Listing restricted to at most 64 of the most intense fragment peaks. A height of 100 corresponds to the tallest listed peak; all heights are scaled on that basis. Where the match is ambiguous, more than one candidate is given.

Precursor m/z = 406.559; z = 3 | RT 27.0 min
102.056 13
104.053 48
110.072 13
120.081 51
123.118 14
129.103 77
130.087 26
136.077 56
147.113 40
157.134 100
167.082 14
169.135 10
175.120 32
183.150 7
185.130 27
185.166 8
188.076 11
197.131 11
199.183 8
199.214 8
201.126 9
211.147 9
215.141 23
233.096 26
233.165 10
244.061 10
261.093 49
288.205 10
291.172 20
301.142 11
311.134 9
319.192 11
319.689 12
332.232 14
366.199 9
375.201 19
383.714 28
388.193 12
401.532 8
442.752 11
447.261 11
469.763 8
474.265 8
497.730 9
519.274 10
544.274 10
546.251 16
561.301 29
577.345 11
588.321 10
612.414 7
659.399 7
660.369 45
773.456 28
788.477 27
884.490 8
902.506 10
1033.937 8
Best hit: ALMEIVNDKGK
ID confidence: 99%
Other possibilities: -
Modifications: none
Molecular formula: C52H92N14O17S
Monoisotopic mass: 1216.6486 Da
Explained intensity: 43%
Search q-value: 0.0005
Source protein: Probable alcohol acetyltransferase (IMO32, P53219)
Residues: 194-204
Taxon: Saccharomyces cerevisiae
Precursor neutral mass: 1216.655 Da
Order not fixed by the main ion series: A1-L2, K9-G10
Peak assignments: 102.056 (Imm-E); 104.053 (Imm-M); 129.103 (y1-H2O); 130.087 (y1-NH3); 147.113 (y1); 157.134 (a2); 185.130 (b2); 332.232 (y3); 442.752 (y8-H2O 2+); 447.261 (y4); 544.274 (y5-NH3); 561.301 (y5); 660.369 (y6); 773.456 (y7); 884.490 (y8-H2O); 902.506 (y8)

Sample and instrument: The material is from Saccharomyces cerevisiae. Proteolysis was carried out with trypsin. Fragmentation used: HCD.